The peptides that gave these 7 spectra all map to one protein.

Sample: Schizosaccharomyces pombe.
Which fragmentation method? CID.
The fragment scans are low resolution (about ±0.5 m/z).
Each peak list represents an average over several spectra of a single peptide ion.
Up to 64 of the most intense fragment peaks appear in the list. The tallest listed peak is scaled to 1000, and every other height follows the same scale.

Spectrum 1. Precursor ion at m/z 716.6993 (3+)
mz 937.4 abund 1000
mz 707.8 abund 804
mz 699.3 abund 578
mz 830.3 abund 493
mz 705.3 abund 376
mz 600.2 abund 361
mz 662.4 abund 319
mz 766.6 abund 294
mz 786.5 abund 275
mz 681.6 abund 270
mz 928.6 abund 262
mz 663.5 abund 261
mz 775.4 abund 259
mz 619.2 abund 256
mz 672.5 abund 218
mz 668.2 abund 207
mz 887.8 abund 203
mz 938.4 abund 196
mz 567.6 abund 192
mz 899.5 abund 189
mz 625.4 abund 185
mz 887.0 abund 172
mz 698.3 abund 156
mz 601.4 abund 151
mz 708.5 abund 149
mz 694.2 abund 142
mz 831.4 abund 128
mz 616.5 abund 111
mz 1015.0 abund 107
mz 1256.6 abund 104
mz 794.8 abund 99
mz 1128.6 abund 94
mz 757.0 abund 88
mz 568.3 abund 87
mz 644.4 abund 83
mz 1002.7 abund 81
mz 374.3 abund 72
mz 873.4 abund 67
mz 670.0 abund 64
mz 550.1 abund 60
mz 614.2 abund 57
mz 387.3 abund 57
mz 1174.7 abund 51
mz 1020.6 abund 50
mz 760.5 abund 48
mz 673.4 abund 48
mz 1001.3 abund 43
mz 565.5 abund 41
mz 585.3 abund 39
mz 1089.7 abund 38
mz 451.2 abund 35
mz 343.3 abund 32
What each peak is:
- 937.4: b17++ or y17++
- 699.3: y6
- 830.3: y15++
- 600.2: y5
- 786.5: y7
- 887.8: b16++
- 567.6: b10++
- 899.5: y8
- 625.4: b11++ or b17+++
- 616.5: b11-H2O++
- 794.8: y14++
- 1128.6: y10
- 757.0: y13-H2O++
- 374.3: y3
- 1020.6: b9
Likeliest peptide: FQTLAGHQHNDLSVPEVQK
Conf.: 99%

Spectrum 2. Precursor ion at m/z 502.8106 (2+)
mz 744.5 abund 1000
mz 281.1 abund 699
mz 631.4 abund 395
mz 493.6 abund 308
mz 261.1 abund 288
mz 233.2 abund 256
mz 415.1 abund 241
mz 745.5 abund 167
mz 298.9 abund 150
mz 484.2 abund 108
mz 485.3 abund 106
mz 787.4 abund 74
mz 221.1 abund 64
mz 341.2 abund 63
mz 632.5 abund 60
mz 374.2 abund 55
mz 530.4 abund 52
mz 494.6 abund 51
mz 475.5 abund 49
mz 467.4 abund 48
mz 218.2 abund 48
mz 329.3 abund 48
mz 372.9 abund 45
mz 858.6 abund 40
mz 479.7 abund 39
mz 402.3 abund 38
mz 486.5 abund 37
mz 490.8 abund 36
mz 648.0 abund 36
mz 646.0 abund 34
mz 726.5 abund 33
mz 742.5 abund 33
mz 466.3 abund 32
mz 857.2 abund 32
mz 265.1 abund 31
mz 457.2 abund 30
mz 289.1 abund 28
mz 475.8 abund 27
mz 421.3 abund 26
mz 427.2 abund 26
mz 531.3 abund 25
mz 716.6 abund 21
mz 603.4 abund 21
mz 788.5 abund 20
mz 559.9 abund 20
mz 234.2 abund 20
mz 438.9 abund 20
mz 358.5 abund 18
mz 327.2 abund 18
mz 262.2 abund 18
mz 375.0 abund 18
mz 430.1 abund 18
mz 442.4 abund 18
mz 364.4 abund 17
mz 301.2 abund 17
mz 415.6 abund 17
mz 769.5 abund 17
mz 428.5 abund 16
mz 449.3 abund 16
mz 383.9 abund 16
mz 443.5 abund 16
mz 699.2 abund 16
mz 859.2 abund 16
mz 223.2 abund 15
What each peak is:
- 744.5: y7
- 631.4: y6
- 493.6: prec-H2O++
- 261.1: b2
- 233.2: a2
- 745.5: y7 isotope
- 787.4: b7
- 632.5: y6 isotope
- 374.2: b3
- 530.4: y5
- 475.5: b4
- 218.2: y2
- 858.6: b8
- 402.3: y4
- 726.5: y7-H2O
- 289.1: y3
- 531.3: y5 isotope
- 716.6: b6
- 603.4: b5
- 788.5: b7 isotope
Likeliest peptide: FLITQIAAK
Conf.: 99%

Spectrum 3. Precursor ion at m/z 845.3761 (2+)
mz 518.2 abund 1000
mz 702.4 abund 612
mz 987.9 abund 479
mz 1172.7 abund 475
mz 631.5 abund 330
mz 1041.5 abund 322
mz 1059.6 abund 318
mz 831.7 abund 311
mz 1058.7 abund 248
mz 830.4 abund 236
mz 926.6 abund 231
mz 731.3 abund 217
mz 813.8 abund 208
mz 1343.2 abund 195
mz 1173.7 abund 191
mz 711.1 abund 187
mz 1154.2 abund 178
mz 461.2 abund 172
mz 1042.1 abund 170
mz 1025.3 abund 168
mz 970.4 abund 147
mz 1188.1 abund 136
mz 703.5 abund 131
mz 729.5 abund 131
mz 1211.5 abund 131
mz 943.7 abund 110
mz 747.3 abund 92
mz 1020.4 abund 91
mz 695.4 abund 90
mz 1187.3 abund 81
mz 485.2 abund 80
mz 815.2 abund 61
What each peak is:
- 518.2: y5
- 702.4: y7
- 1172.7: b10
- 631.5: y6
- 1041.5: b9-H2O or y10-NH3
- 1059.6: b9
- 1058.7: y10
- 830.4: y8
- 926.6: y9-NH3
- 1173.7: b10 isotope
- 461.2: y4
- 970.4: b8-H2O
- 703.5: y7 isotope
- 1211.5: b11-H2O
- 943.7: y9
- 747.3: b6
- 485.2: b4-H2O
Likeliest peptide: EDEEEDLQALGNAEK
Conf.: 99%

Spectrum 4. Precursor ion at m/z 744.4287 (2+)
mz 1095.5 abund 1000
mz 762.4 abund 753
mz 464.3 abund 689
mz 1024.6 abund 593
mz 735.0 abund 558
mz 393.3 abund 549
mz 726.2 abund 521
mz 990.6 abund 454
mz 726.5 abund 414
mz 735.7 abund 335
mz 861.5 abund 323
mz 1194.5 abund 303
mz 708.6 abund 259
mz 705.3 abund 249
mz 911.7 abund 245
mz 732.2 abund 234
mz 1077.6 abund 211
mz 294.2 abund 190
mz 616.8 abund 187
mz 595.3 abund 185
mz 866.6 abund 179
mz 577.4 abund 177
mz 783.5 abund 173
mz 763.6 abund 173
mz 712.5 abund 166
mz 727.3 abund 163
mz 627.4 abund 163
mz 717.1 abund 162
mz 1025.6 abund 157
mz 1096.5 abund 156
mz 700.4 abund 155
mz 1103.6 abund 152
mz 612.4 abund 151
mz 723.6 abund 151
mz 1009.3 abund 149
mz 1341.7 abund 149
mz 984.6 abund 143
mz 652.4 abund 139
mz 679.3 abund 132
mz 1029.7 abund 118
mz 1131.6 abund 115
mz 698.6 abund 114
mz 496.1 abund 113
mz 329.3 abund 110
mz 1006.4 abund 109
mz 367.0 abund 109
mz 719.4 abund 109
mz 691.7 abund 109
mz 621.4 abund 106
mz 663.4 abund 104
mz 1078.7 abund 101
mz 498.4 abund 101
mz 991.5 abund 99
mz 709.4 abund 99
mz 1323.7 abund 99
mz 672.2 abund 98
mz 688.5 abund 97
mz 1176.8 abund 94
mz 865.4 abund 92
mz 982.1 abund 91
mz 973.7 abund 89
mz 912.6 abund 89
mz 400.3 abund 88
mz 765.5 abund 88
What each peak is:
- 762.4: y7
- 464.3: y4
- 1024.6: b10
- 735.0: prec-H2O++
- 393.3: y3
- 990.6: y9
- 726.5: b7
- 861.5: y8
- 705.3: y6
- 911.7: b9
- 1077.6: b11-H2O
- 294.2: y2
- 577.4: y5
- 783.5: b8
- 763.6: y7 isotope
- 627.4: b6
- 1025.6: b10 isotope
- 1103.6: y10
- 1341.7: b13
- 652.4: y12++
- 496.1: y9++
- 498.4: b5
- 991.5: y9 isotope
- 1323.7: b13-H2O
- 1176.8: b12-H2O
- 912.6: b9 isotope
- 765.5: b8-H2O
Likeliest peptide: ALSLLEVGQIAVM(ox)K
Conf.: 99%

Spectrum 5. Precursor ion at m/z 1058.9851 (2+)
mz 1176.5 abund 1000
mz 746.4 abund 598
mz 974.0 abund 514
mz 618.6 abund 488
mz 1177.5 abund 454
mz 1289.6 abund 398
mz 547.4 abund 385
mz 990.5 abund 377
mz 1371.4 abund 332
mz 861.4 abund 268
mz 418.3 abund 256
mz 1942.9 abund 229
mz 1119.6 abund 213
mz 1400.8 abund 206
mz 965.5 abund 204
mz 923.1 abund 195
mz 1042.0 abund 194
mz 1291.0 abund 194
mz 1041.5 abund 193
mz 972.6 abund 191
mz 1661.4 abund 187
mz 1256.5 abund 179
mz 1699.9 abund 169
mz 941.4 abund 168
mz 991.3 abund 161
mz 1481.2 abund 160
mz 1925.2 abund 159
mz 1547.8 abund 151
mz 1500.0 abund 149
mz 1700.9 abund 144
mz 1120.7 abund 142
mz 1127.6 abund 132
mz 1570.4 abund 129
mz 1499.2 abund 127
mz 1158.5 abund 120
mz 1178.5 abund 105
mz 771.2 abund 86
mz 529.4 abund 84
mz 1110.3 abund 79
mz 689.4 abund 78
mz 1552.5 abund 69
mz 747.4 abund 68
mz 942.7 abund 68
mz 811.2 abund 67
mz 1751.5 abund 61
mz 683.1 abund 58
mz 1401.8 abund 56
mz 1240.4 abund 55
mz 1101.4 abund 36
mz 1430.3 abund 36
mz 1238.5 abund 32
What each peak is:
- 1176.5: y12
- 746.4: y8
- 974.0: y19++
- 618.6: y6
- 1177.5: y12 isotope
- 1289.6: y13
- 547.4: y5
- 990.5: y10
- 1371.4: b13
- 861.4: y9
- 418.3: y4
- 1942.9: b20
- 1119.6: y11
- 972.6: y10-H2O
- 1256.5: b12
- 1699.9: b17
- 941.4: b9
- 1547.8: y15
- 1700.9: b17 isotope
- 1120.7: y11 isotope
- 1127.6: b11
- 1158.5: y12-H2O
- 529.4: y5-H2O
- 1110.3: b11-NH3
- 689.4: y7
- 1552.5: b16-H2O
- 747.4: y8 isotope
- 811.2: b8-NH3
- 1101.4: y11-H2O
- 1238.5: b12-H2O
Likeliest peptide: GIVGENEELGEEDGAAESGVR
Conf.: 99%

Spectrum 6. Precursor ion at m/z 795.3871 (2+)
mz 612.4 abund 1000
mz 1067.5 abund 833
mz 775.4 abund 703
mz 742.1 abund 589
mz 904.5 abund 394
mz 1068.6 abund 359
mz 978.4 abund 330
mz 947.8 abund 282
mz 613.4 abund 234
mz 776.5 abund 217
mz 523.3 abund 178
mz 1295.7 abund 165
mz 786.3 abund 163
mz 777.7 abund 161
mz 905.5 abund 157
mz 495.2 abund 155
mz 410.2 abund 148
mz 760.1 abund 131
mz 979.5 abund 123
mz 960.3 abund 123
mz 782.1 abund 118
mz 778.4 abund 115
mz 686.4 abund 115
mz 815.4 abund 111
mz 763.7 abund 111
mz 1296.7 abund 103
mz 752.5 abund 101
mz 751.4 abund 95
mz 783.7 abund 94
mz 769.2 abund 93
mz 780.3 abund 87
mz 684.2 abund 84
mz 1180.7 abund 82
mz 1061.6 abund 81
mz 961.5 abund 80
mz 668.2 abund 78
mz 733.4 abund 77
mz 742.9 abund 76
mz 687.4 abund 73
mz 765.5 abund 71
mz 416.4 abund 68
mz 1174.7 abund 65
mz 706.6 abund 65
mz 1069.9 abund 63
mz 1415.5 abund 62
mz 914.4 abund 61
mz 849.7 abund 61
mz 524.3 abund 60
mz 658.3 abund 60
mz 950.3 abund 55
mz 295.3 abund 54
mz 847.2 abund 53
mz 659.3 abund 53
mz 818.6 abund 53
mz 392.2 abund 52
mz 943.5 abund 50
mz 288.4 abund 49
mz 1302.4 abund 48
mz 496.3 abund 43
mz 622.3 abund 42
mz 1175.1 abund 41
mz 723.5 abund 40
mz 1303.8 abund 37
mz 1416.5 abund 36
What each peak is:
- 612.4: y5
- 1067.5: y8
- 775.4: y6
- 904.5: y7
- 1068.6: y8 isotope
- 978.4: b7
- 613.4: y5 isotope
- 776.5: y6 isotope
- 523.3: b4
- 1295.7: y10
- 786.3: prec-H2O++
- 905.5: y7 isotope
- 495.2: a4
- 410.2: b3
- 979.5: b7 isotope
- 686.4: b5
- 815.4: b6
- 1296.7: y10 isotope
- 1180.7: y9
- 668.2: b5-H2O
- 416.4: y3
- 1174.7: b9
- 524.3: b4 isotope
- 658.3: a5
- 295.3: b2
- 392.2: b3-H2O
- 288.4: y2
Likeliest peptide: FM(ox)DIYEYPVQLR
Conf.: 99%

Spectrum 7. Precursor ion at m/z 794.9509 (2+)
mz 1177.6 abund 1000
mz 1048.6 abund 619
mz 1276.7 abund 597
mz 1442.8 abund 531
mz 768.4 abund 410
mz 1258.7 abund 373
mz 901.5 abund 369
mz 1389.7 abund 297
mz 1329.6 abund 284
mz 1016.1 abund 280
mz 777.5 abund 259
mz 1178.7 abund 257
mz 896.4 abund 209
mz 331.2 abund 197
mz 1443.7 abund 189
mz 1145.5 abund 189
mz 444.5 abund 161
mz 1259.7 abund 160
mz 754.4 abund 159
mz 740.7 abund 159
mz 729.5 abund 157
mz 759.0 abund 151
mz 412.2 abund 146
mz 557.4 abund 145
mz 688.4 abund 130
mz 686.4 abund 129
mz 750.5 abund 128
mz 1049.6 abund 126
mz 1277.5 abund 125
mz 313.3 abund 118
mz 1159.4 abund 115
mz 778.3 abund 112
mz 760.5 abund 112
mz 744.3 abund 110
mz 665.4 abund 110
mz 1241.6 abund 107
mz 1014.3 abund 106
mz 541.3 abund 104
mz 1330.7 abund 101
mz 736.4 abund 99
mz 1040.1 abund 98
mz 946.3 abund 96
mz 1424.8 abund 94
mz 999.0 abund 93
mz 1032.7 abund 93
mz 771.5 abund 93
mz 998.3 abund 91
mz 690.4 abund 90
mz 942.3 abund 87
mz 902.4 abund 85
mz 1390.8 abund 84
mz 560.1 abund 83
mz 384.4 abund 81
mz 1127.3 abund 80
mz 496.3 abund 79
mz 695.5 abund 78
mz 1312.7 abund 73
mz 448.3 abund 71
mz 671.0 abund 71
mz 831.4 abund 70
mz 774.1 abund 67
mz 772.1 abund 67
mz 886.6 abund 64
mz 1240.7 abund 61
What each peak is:
- 1177.6: y10
- 1048.6: y9
- 1276.7: y11
- 1442.8: b13
- 1258.7: b11
- 901.5: y8
- 1389.7: y12
- 1329.6: b12
- 1178.7: y10 isotope
- 331.2: y3
- 1443.7: b13 isotope
- 1145.5: b10
- 412.2: b4
- 557.4: y5
- 688.4: b6
- 686.4: y6
- 1049.6: y9 isotope
- 1277.5: y11 isotope
- 313.3: b3 or y3-H2O
- 1241.6: b11-NH3
- 541.3: b5
- 1330.7: b12 isotope
- 1424.8: b13-H2O
- 902.4: y8 isotope
- 1390.8: y12 isotope
- 695.5: y12++
- 1312.7: b12-NH3
- 886.6: b8-NH3
- 1240.7: b11-H2O
Likeliest peptide: AQLVEFTNELLALK
Conf.: 99%

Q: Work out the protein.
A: Midasin (mdn1, O94248).